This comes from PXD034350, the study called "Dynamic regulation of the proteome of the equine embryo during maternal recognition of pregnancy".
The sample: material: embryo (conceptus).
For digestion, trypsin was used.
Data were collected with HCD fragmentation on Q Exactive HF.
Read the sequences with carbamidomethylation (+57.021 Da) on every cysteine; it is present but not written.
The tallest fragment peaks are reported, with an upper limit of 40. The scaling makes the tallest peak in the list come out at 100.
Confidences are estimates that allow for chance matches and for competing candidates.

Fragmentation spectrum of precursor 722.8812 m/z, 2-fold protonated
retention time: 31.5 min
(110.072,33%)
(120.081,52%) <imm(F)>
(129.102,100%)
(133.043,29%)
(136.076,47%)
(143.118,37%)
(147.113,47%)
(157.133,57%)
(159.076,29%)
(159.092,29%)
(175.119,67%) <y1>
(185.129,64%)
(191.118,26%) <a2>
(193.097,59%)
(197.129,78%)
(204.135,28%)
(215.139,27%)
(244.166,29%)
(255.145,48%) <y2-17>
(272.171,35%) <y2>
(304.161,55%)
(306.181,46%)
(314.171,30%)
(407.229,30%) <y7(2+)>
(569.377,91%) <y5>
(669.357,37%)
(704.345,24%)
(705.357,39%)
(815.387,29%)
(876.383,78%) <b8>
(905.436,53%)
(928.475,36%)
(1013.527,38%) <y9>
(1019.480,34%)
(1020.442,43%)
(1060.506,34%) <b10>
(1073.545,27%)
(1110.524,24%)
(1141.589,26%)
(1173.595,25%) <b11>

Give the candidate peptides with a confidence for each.
1. AFGRAEEDLALPR, 0.99

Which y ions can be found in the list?
y1, y2, y5, y7 and y9.